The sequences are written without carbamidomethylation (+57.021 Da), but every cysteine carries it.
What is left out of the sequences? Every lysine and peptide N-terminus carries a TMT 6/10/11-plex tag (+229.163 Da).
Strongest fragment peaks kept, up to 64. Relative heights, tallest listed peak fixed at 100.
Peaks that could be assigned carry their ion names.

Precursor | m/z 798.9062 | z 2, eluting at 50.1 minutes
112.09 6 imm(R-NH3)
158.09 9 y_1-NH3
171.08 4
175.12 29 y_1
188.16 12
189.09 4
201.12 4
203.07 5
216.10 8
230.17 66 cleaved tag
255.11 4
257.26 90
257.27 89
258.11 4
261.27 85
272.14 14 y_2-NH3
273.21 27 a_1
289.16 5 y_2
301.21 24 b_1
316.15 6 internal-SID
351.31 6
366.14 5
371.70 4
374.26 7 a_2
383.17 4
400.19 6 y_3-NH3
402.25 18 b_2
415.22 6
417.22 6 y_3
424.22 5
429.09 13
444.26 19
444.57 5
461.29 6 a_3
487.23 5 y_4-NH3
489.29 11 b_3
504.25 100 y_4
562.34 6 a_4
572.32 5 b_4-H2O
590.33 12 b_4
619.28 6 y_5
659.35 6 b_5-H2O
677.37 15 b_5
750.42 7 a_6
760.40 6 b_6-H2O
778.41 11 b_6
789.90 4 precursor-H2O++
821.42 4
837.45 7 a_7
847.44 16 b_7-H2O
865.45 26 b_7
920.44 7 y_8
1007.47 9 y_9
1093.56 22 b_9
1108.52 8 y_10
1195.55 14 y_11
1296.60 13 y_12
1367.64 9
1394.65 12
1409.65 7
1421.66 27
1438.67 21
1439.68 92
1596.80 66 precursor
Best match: ATSTSTSIDSQNR
Confidence: 99%
Mods: only the fixed ones | Intensity explained: 53% | Precursor neutral mass: 1595.798 Da | Order taken from the database: none

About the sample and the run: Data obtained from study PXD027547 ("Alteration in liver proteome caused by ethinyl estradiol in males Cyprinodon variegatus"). Material from Cyprinodon variegatus was analysed. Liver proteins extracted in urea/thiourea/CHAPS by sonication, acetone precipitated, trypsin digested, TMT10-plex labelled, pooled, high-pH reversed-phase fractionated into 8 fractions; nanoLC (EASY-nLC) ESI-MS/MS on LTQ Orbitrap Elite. Peptides were produced with trypsin as the protease. Which instrument? LTQ Orbitrap Elite.